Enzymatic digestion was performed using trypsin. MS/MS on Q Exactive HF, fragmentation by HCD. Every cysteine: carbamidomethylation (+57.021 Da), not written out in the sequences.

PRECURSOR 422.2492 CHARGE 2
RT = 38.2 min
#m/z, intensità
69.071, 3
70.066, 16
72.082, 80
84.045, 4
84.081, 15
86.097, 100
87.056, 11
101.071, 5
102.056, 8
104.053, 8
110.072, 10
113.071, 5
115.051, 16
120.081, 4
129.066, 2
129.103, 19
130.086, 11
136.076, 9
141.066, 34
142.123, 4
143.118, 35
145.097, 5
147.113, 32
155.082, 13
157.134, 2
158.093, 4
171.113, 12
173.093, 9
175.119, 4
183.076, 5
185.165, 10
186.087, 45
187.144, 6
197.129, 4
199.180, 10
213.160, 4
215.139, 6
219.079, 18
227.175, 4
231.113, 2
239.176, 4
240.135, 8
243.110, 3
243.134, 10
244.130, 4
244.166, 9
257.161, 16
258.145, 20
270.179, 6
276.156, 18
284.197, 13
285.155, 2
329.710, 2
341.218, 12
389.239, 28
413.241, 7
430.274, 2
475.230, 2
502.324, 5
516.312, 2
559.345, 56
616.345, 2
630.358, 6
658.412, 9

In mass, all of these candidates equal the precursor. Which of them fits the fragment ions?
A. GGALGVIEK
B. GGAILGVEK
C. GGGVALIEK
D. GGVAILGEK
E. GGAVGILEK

GGAVGILEK, choice E.

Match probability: 0.99
Ion assignments:
imm(L/I)	86.097
imm(V)	72.082
y(5)	559.345
b(3)	186.087
int AV-CO	143.118
y(1)	147.113
y(3)	389.239
y(2)-H2O	258.145
y(1)-H2O	129.103
y(2)	276.156
b(2)	115.051
a(4)	257.161
imm(K-NH3)	84.081
int GIL	284.197
int AVGI	341.218
int AV	171.113
y(1)-NH3	130.086
a(2)	87.056
int LE	243.134
int IL-CO	199.180
y(6)	658.412
imm(E)	102.056
precursor-H2O(2+)	413.241
int VGI	270.179
int LE-CO	215.139
int GA-CO	101.071
y(4)	502.324
a(3)	158.093
imm(E-H2O)	84.045
int IL	227.175
y(6)(2+)	329.710
b(4)	285.155
int GA	129.066